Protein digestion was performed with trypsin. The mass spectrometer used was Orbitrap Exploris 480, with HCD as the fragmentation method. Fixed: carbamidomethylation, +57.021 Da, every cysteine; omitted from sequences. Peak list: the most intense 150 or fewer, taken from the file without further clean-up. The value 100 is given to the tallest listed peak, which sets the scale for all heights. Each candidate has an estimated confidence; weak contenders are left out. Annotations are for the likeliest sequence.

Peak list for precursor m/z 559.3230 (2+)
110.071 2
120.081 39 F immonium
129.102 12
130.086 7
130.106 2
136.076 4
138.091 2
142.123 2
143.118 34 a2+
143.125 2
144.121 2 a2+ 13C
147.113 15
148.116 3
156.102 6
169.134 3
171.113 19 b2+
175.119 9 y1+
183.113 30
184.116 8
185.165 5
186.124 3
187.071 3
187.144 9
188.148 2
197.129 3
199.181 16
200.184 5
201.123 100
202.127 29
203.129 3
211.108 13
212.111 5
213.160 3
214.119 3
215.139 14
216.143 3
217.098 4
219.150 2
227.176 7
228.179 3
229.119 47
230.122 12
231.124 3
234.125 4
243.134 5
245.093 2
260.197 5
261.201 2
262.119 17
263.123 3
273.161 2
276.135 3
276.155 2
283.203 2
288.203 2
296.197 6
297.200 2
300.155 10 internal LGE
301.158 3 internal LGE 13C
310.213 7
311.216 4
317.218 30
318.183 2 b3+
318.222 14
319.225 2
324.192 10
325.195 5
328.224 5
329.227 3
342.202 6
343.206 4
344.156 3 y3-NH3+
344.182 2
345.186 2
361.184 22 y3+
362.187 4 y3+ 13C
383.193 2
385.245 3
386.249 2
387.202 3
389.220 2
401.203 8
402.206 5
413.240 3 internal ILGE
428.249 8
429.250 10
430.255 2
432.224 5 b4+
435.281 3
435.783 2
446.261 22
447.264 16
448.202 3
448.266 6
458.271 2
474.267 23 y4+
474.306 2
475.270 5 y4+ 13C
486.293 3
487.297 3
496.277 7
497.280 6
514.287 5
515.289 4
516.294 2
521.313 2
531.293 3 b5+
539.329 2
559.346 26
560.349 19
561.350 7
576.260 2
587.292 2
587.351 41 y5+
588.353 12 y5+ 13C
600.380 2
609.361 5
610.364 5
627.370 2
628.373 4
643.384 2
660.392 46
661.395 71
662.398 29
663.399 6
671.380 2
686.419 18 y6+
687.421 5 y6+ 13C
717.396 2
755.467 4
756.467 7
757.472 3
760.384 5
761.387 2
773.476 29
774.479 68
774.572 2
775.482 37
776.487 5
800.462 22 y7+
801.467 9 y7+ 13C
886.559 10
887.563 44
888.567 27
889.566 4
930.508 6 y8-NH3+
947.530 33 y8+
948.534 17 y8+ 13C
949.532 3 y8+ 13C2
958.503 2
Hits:
  AVFNVILGER - 99%
Modifications: none
Elemental formula: C51H84N14O14
Calculated mass: 1116.6291 Da
Error: +2.1 ppm
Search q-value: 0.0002
Observed mass: 1116.631 Da
Peptide ends: one end was not made by the enzyme